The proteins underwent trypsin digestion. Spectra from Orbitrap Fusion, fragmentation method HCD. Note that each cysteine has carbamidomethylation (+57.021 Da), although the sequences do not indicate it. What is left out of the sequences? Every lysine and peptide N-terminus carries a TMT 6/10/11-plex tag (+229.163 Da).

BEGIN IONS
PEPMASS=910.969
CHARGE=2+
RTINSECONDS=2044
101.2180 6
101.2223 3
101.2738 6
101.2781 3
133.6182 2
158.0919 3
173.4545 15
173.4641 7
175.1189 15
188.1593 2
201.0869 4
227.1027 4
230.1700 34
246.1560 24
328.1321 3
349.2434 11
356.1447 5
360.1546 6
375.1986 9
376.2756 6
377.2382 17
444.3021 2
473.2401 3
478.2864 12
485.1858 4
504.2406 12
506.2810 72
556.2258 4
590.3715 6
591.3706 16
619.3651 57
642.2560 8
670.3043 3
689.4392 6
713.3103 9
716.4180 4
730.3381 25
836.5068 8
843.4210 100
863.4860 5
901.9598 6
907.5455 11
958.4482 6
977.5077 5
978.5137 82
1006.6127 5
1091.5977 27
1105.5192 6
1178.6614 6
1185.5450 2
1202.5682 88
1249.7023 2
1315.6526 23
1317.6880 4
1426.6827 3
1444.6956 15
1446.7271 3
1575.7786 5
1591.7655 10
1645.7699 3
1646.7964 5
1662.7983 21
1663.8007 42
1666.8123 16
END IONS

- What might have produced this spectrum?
    FELPFDIPEEEAR, probability 99%

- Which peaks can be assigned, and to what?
  843.4210 → y7
1202.5682 → y10
978.5137 → b6
506.2810 → b2
619.3651 → b3
230.1700 → whole tag
1091.5977 → b7
730.3381 → y6
246.1560 → y2
1315.6526 → y11
377.2382 → b1
591.3706 → a3
1444.6956 → y12
175.1189 → y1
478.2864 → a2
504.2406 → y4
349.2434 → a1
375.1986 → y3
713.3103 → y6-NH3
360.1546 → internal PFD
958.4482 → y8
1105.5192 → y9
901.9598 → parent-H2O²⁺
356.1447 → internal PEE
863.4860 → b5
1575.7786 → b11
485.1858 → internal PEEE
201.0869 → internal EA
1317.6880 → b9
716.4180 → b4
227.1027 → internal PE
556.2258 → internal PEEEA
1446.7271 → b10
473.2401 → internal LPFD
158.0919 → y1-NH3
1426.6827 → y12-H2O
1185.5450 → y10-NH3

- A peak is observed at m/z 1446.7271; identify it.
  It is b10 at m/z 1446.7271: the first 10 residues (FELPFDIPEE), charge 1+.

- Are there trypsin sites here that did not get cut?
  The peptide contains none.